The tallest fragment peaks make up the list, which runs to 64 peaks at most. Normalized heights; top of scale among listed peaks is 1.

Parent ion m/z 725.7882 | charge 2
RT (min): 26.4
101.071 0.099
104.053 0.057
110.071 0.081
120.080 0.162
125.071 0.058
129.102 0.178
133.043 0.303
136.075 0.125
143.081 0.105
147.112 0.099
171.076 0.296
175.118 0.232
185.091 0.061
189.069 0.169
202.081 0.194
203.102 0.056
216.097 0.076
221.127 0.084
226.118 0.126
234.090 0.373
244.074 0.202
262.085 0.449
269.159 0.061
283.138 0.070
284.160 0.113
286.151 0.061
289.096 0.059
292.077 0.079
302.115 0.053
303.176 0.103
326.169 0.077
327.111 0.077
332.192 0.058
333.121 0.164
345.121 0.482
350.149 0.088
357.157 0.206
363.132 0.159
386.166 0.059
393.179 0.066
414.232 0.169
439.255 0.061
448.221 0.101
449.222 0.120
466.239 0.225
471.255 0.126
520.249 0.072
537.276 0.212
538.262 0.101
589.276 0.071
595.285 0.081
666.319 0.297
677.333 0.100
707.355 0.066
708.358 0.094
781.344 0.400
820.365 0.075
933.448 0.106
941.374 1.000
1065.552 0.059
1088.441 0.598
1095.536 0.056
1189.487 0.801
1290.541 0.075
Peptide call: C[Carbamidomethyl]TTFC[Carbamidomethyl]DEAYQR
Certainty: very high
Modifications: carbamidomethylation on C1 and carbamidomethylation on C5
Chemical formula: C59H87N17O22S2
Precursor error: -2.4 ppm
Explained intensity: 61%
Backbone bonds with an ion: 10 of 10
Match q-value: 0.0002
Protein: Very long-chain specific acyl-CoA dehydrogenase, mitochondrial (LOC116295518, A0A6P8HV19)
Residues: 584-594
Peaks accounted for: 175.12 [y1], 303.18 [y2], 466.24 [y3], 537.28 [y4], 666.32 [y5], 781.34 [y6], 941.37 [y7], 1088.44 [y8], 1189.49 [y9], 1290.54 [y10], 262.09 [b2], 363.13 [b3], 286.15 [y2-NH3], 520.25 [y4-NH3], 244.07 [b2-H2O], 345.12 [b3-H2O], 133.04 [a1], 234.09 [a2], 185.09 [int TT-H2O], 203.10 [int TT], 101.07 [imm. Q], 120.08 [imm. F], 136.08 [imm. Y]

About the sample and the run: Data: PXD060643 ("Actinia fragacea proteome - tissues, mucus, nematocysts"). Sample from Actinia fragacea. The proteins had been digested by trypsin. Instrument used: Q Exactive HF.